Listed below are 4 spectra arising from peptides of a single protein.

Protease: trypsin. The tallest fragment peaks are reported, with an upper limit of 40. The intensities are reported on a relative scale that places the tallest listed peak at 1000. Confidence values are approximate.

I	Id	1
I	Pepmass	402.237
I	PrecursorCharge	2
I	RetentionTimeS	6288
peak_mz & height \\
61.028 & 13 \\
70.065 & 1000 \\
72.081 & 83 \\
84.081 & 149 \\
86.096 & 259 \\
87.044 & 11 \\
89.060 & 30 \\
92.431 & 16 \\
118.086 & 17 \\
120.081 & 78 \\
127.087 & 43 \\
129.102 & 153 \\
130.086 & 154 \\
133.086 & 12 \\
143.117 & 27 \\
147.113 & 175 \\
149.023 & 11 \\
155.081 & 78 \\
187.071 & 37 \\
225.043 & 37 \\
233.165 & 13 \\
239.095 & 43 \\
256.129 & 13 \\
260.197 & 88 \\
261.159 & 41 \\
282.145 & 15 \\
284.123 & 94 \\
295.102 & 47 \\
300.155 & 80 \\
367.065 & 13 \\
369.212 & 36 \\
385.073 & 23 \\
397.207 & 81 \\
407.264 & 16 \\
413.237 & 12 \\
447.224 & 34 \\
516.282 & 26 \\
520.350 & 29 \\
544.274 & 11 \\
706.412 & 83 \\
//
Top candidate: PGELFLK
Estimated probability: 99%
Alternatives: none
Peak identities: 147.113: y1+, 260.197: y2+, 407.264: y3+, 520.350: y4+, 706.412: y6+, 155.081: b2+, 284.123: b3+, 397.207: b4+, 544.274: b5+, 129.102: y1-H2O+, 130.086: y1-NH3+, 127.087: a2+, 256.129: a3+, 369.212: a4+, 516.282: a5+, 187.071: int(GE), 233.165: int(LF-CO), 261.159: int(LF), 282.145: int(GEL-H2O), 300.155: int(GEL), 447.224: int(GELF), 70.065: P immonium, 84.081: K-NH3 immonium, 86.096: L/I immonium, 120.081: F immonium

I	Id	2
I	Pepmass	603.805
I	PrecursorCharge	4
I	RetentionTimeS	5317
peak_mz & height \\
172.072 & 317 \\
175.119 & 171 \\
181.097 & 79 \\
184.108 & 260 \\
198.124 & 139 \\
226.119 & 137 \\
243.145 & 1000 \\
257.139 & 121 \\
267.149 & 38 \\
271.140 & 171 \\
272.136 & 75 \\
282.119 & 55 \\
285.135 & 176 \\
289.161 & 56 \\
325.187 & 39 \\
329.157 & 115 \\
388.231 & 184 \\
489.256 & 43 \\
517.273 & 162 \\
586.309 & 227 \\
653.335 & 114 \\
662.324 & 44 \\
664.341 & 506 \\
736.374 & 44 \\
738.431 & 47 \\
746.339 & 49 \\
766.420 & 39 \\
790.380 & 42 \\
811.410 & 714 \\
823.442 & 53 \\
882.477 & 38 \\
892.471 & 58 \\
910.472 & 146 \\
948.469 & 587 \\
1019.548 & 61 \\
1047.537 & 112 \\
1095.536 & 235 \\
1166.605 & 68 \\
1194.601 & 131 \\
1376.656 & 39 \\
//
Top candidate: (+57.02)-NVGDRPVQIGSHFHFFEVNR
Estimated probability: 90%
Alternatives: none
Peak identities: 175.119: y1+, 289.161: y2+, 388.231: y3+, 517.273: y4+, 664.341: y5+, 811.410: y6+, 948.469: y7+, 1095.536: y8+, 1376.656: y11+, 172.072: b1+, 271.140: b2+, 272.136: y2-NH3+, 243.145: a2+, 257.139: int(HF-CO), 282.119: int(GSH), 285.135: int(HF), 325.187: int(PVQ), 329.157: int(GDR)

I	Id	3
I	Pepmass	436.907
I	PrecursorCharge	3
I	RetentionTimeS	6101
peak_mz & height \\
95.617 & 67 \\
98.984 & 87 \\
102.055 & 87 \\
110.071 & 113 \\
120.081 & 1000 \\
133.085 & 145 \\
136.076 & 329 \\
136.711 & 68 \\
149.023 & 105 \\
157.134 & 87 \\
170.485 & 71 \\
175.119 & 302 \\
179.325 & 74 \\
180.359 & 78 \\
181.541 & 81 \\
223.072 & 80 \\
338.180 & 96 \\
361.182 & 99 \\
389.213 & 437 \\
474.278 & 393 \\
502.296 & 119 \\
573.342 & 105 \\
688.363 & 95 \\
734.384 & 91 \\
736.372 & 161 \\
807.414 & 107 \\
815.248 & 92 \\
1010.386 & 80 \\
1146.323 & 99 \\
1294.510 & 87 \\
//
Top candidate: RIFGFN(+0.98)ALVDR
Estimated probability: 99%
Alternatives: none
Peak identities: 175.119: y1+, 389.213: y3+, 502.296: y4+, 573.342: y5+, 688.363: y6+, 474.278: b4+, 736.372: b6+, 807.414: b7+, 120.081: F immonium

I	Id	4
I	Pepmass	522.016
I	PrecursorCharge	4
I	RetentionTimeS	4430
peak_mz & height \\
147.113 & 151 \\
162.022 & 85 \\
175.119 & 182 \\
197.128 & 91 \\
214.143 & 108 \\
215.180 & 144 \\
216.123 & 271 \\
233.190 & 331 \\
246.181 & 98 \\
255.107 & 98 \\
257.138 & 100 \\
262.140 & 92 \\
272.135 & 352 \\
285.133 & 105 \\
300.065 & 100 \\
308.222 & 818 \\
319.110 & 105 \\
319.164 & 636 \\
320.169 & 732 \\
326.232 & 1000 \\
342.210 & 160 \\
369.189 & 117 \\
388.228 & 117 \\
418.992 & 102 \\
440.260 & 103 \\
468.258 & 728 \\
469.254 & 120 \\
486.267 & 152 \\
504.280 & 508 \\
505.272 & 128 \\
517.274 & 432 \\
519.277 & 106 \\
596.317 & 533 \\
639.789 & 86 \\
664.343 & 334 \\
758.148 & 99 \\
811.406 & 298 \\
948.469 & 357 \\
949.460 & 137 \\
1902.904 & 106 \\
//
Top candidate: DRPVQIGSHFHFFEVNR
Estimated probability: 99%
Alternatives: none
Peak identities: 175.119: y1+, 388.228: y3+, 517.274: y4+, 664.343: y5+, 811.406: y6+, 948.469: y7+, 272.135: b2+, 369.189: b3+, 468.258: b4+, 596.317: b5+, 255.107: b2-NH3+, 440.260: a4+

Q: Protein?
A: Urease subunit alpha (ureA, P14916, Helicobacter pylori).

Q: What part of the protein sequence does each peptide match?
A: PGELFLK (108-114), NVGDRPVQIGSHFHFFEVNR (133-152), DRPVQIGSHFHFFEVNR (136-152), RIFGFNALVDR (194-204).

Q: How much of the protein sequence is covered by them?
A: 16% (38 of 238 residues).